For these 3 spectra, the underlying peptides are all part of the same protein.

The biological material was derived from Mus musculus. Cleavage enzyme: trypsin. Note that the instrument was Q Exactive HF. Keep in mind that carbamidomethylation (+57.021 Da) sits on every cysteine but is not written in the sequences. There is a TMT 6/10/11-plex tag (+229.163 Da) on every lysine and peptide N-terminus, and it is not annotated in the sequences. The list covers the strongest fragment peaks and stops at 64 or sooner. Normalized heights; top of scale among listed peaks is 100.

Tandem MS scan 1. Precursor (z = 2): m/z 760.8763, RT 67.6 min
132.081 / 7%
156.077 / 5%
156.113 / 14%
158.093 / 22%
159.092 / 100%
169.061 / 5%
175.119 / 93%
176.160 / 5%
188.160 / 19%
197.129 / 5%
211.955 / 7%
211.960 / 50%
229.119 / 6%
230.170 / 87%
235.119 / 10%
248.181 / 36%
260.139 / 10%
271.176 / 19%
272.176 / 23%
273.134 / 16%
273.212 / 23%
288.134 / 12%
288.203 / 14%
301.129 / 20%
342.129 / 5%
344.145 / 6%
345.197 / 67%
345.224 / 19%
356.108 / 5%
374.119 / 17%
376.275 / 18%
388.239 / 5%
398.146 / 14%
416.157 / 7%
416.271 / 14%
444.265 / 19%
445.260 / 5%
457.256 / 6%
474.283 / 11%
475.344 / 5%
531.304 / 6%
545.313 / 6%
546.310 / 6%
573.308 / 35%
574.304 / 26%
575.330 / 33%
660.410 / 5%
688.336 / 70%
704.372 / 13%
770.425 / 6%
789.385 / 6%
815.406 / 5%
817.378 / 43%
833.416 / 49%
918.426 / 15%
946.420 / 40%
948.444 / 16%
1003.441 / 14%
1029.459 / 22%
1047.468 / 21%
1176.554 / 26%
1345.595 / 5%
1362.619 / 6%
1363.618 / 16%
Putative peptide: DVEDEETWIR (high, 99%)
What each peak is: y1-NH3 = 158.093, immonium W = 159.092, y1 = 175.119, internal VE = 229.119, tag ion = 230.170, internal TW-CO = 260.139, y2-NH3 = 271.176, internal TW = 288.134, y2 = 288.203, internal VED = 344.145, b1 = 345.197, internal EDE-H2O = 356.108, internal EDE = 374.119, a2 = 416.271, b2 = 444.265, y3-NH3 = 457.256, y3 = 474.283, a3 = 545.313, b3 = 573.308, y4 = 575.330, b4 = 688.336, y5 = 704.372, a5 = 789.385, y6-H2O = 815.406, b5 = 817.378, y6 = 833.416, a6 = 918.426, b6 = 946.420, y7 = 948.444, b7-H2O = 1029.459, b7 = 1047.468, y9 = 1176.554

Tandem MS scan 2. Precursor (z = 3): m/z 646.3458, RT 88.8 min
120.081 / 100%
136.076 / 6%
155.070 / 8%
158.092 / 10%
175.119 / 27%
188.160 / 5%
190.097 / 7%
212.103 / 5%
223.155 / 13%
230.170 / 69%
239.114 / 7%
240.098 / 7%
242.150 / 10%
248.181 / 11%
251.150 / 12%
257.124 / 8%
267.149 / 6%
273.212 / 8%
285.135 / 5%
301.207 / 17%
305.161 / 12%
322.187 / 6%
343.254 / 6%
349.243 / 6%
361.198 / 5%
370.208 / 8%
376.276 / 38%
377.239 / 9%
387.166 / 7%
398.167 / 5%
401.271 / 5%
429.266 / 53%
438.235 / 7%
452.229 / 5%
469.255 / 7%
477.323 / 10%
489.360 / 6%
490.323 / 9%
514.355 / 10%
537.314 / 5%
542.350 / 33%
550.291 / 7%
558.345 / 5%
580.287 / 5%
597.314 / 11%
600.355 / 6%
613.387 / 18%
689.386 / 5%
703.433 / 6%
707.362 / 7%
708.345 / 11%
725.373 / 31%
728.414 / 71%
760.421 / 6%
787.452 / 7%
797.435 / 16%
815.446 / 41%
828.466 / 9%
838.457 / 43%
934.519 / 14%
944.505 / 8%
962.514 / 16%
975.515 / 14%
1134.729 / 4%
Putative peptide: AQLADSFHLQQFFR (high, 99%)
What each peak is: immonium F = 120.081, y1-NH3 = 158.092, y1 = 175.119, internal HL-CO = 223.155, tag ion = 230.170, internal QL = 242.150, internal HL = 251.150, internal QQ = 257.124, a1 = 273.212, internal FH = 285.135, b1 = 301.207, y2-NH3 = 305.161, y2 = 322.187, internal LQQ = 370.208, a2 = 401.271, b2 = 429.266, y3-NH3 = 452.229, y3 = 469.255, a3 = 514.355, b3 = 542.350, b8++ = 550.291, y4-NH3 = 580.287, y4 = 597.314, b4 = 613.387, y5-NH3 = 708.345, y5 = 725.373, b5 = 728.414, a6 = 787.452, b6-H2O = 797.435, b6 = 815.446, y6 = 838.457, a7 = 934.519, b7-H2O = 944.505, b7 = 962.514, y7 = 975.515

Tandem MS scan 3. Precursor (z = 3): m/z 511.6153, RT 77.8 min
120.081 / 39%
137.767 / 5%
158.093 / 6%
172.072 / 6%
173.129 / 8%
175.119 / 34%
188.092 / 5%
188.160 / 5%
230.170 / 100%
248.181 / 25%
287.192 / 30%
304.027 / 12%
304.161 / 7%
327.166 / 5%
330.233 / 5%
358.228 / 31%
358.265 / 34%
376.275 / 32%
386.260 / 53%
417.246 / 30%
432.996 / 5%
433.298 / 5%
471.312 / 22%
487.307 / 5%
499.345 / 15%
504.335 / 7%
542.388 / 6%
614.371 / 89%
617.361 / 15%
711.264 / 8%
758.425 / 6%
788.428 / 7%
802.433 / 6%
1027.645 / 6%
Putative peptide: GVIDMGNSLIER (high, 99%)
What each peak is: y1-NH3 = 158.093, internal GN = 172.072, y1 = 175.119, tag ion = 230.170, b1 = 287.192, y2 = 304.161, a2 = 358.265, b2 = 386.260, y3 = 417.246, b3 = 499.345, b4 = 614.371, y5 = 617.361, y7 = 788.428, b6 = 802.433

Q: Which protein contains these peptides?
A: Spectrin alpha chain, non-erythrocytic 1 (Sptan1, P16546).